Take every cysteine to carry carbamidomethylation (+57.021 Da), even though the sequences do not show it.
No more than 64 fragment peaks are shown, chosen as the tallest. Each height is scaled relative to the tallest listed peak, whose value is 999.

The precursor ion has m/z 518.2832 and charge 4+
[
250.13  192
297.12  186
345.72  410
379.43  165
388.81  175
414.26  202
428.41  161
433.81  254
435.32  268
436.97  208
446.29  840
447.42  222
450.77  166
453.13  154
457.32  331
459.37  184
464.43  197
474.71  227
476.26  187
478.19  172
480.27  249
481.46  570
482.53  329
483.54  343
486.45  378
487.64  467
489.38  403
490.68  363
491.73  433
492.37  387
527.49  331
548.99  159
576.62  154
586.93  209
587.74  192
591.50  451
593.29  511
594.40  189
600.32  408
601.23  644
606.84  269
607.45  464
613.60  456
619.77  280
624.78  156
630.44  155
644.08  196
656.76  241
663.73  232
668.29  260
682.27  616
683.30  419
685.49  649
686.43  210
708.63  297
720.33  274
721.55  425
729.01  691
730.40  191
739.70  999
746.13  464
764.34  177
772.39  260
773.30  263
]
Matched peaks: 414.26 b4; 446.29 y4; 447.42 y4+i; 527.49 b5; 593.29 y5; 594.40 y5+i; 600.32 y10(2+) or b12(2+); 682.27 b13(2+); 685.49 y12(2+); 729.01 y13(2+); 739.70 b14(2+); 772.39 y14(2+)
Possible peptides: {"SKPTISSGLKVTYDFTTPK": 0.99}
Chemical formula: C94H152N22O30
Explained intensity: 29%
From protein: Apolipoprotein B (APOB, A0A8V0XV56)
Position in protein: 3443-3461
Protein's organism: Gallus gallus
Observed mass: 2069.104 Da

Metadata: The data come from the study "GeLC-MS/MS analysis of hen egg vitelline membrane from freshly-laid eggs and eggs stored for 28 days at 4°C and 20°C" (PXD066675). Derived from Gallus gallus. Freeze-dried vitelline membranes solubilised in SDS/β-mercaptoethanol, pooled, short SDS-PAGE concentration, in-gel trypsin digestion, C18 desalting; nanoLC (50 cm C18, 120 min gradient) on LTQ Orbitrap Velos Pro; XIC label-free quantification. Experimental condition: strain: Lohmann Tradition laying hens; material: egg vitelline membrane; time: 0 days (freshly laid); treatment: none (freshly laid). Proteins were cut into peptides with trypsin. The data come from LTQ Orbitrap Velos. Fragment m/z values are accurate only to about 0.5.